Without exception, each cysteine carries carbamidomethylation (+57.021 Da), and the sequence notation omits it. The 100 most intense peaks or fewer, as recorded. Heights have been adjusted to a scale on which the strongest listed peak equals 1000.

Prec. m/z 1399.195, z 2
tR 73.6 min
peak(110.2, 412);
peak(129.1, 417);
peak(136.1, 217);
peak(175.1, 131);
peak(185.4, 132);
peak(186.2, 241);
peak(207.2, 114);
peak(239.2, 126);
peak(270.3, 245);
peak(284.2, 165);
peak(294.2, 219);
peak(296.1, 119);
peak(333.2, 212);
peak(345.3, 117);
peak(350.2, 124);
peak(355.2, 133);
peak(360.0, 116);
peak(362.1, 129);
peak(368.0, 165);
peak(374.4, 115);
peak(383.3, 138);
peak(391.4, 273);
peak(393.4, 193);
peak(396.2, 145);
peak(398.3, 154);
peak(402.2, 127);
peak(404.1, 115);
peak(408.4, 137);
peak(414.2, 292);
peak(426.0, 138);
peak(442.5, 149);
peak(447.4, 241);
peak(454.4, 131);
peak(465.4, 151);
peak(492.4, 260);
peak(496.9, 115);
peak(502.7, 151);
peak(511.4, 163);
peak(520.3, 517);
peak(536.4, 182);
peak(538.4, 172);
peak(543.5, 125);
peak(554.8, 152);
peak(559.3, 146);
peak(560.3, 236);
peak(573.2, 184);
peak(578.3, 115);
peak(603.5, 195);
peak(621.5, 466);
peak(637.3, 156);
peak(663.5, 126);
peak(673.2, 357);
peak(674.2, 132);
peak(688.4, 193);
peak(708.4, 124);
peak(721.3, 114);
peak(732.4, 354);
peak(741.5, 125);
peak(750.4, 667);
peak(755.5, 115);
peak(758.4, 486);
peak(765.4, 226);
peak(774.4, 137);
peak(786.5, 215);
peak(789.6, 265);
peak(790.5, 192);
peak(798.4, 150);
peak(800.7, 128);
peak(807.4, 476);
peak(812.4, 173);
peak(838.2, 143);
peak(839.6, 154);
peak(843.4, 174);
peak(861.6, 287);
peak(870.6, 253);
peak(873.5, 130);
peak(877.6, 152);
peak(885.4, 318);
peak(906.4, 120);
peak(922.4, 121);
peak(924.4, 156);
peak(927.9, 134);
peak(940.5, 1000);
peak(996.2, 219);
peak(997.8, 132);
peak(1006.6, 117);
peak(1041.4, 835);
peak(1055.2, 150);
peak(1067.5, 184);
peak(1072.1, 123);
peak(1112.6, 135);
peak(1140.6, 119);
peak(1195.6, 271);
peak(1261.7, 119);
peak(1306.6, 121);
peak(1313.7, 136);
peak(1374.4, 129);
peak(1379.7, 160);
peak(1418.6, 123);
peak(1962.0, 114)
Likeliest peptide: IVGIHTEGPYQAIYVDTPGLHMEEK - very strong, 99%
Molecular formula: C126H193N31O39S | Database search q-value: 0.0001 | Residues whose order the peaks leave open: I1-G3, P9-Y10, A12-I13, Y14-D16, H21-K25
Identified fragments: y_5 = 673.2; y_6 = 786.5; y_7 = 843.4; y_8 = 940.5; y_9 = 1041.4; y_12 = 1418.6; y_17²⁺ = 996.2; b_3 = 270.3; b_4 = 383.3; b_5 = 520.3; b_6 = 621.5; b_7 = 750.4; b_8 = 807.4; b_10 = 1067.5; b_11 = 1195.6; b_13 = 1379.7; y_1-H2O = 129.1; b_7-H2O = 732.4; a_4 = 355.2; immonium H = 110.2; immonium Y = 136.1; y_5+i = 674.2

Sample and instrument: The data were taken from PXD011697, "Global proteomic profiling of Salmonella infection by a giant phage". The specimen is from Salmonella phage SPN3US. Conditions of this sample: material: cells; medium: M9CA medium with glucose. For digestion, trypsin was used. Spectrometer: Orbitrap Fusion Lumos. Fragments were measured at unit resolution, so match them within 0.5 m/z.